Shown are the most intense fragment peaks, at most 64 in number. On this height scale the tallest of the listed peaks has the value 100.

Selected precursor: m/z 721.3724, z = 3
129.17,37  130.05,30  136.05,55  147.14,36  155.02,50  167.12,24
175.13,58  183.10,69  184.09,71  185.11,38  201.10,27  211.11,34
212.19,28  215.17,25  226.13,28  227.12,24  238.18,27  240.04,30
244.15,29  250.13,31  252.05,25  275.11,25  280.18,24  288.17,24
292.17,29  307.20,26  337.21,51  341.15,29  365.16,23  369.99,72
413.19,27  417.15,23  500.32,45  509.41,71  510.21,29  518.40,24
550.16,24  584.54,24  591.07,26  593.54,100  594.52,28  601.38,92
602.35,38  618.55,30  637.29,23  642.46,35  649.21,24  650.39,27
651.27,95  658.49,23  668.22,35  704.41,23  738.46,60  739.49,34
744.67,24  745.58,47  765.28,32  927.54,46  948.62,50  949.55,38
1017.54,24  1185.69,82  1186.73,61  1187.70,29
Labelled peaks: 175.13: y1+ +R; 288.17: y2+ +I; 500.32: y4+ +IV; 601.38: y5+ +T; 738.46: y6+ +H; 948.62: y8+ +PL; 642.46: y11++ +PAS[Phospho]; 927.54: y17++; 651.27: y18+++ +P; 1017.54: y9-H3PO4+; 292.17: b3-NH3+; 184.09: a2+; 593.54: y11-H3PO4++ or y10++; 602.35: y5+ 13C; 739.49: y6+ 13C; 949.55: y8+ 13C
Leading candidate: NPPGPISSEPAS[Phospho]PLHTIVIR
Match probability: 85%
Could also be: NPPGPIS[Phospho]SEPASPLHTIVIR (prob. 5%); NPPGPISS[Phospho]EPASPLHTIVIR (prob. 5%)
Modifications: phosphorylation on S12; Chemical formula: C93H153N26O31P; Monoisotopic mass: 2161.0933 Da; Mass error: +1.0 ppm; Matched intensity: 34%; Backbone bonds with an ion: 9 of 19; Species: Mus musculus

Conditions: Source organism: Mus musculus. The measurements were made on Orbitrap Fusion Lumos. Fragments were measured at unit resolution, so match them within 0.5 m/z.